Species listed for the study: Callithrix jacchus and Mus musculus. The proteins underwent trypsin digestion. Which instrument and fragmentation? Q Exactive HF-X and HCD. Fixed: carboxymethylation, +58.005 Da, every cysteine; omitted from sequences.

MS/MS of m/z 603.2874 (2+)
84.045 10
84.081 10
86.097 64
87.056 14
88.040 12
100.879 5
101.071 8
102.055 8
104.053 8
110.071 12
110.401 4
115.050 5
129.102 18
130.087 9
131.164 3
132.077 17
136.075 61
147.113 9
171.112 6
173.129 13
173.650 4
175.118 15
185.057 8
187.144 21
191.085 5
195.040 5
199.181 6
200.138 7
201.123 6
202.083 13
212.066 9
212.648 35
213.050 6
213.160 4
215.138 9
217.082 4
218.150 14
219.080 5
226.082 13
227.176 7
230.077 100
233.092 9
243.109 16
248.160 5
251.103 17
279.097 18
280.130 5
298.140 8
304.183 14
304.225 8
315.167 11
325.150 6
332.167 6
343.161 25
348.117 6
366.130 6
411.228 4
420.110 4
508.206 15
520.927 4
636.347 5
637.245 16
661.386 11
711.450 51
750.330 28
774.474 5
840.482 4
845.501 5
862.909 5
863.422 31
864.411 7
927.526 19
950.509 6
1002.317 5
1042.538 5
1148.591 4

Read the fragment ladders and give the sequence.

With a charge of 2+, the precursor at m/z 603.2874 amounts to 1204.560 Da as a neutral molecule.

y ladder, read from the C-terminal end, beginning with water plus a proton (19.018):
y1 147.113: +128.095 = K
y2 218.150: +71.037 = A
y4 508.206: +290.056 = perhaps C(+58.01) + E (order unknown)
y5 637.245: +129.039 = E
y6 750.330: +113.085 = L/I
y7 863.422: +113.092 = L/I
From the last y ion up to MH+: 342.15 = a gap that this step does not resolve

b series, reading in from the N-terminus, initial value a proton (1.007):
b2 230.077: +229.070 = perhaps D + N (order unknown)
b3 343.161: +113.084 = L/I

So far the sequence reads [229.070]LLLE[290.056]AK, with masses in place of the unread parts. I and L are not distinguished.

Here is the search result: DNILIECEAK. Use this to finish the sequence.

229.070 = DN (calculated 229.070)
290.056 = C[Carboxymethyl]E (calculated 290.057)
Calculated mass 1204.565 Da; observed 1204.560 Da.

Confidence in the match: 0.99
Marked peaks:
84.05  imm E-H2O
84.08  imm K-NH3
86.10  imm L/I
87.06  imm N
88.04  a1
102.06  imm E
129.10  y1-H2O
130.09  y1-NH3
147.11  y1
200.14  y2-H2O
201.12  y2-NH3
202.08  a2
212.07  b2-H2O
213.05  b2-NH3
218.15  y2
230.08  b2
315.17  a3
325.15  b3-H2O
343.16  b3
508.21  y4
637.25  y5
750.33  y6
863.42  y7